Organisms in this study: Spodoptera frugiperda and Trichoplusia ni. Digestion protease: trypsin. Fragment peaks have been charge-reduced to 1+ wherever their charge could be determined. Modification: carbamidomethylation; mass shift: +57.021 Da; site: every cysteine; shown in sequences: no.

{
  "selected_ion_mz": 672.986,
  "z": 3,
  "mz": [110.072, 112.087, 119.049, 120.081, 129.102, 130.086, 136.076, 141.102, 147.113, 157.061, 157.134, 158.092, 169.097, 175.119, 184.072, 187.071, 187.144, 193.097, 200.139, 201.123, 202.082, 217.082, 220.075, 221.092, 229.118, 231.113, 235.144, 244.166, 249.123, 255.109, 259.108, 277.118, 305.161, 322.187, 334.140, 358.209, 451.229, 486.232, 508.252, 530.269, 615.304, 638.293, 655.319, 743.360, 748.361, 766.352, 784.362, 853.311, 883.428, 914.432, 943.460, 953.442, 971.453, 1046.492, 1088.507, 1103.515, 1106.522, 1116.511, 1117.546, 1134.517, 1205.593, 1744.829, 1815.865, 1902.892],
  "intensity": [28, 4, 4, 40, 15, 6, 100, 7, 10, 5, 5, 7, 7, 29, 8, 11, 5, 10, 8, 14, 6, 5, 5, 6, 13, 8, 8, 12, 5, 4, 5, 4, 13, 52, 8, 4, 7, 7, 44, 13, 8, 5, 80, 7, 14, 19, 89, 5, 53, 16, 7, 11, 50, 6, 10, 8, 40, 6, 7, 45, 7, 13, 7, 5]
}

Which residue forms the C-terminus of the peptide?
Arginine [R].

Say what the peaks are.
Imm-Y 136.076, y6 784.362, y5 655.319, y7 883.428, y2 322.187, b11 971.453, b12 1134.517, y4 508.252, a12 1106.522, Imm-F 120.081, y1 175.119, y6-H2O 766.352, b10 914.432, int VE-CO 201.123, b6 530.269, int VE 229.118, y2-NH3 305.161, y15 1744.829, b11-H2O 953.442, int EG 187.071, int GY-CO 193.097, b3-H2O 184.072, y9 1103.515, int EFG 334.140, y1-NH3 158.092, int PA 169.097, y16 1815.865, a11 943.460, b11++ 486.232, int PA-CO 141.102, y3 451.229, b3 202.082, y8 1046.492, b12-H2O 1116.511, int GY 221.092, y5-NH3 638.293, int EF-H2O 259.108, int SE 217.082, int EF-CO 249.123, y17 1902.892, b4-H2O 255.109, int EF 277.118, Imm-R-NH3 112.087

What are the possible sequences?
1. GGSATRPASEGYVEFGEFR: 99%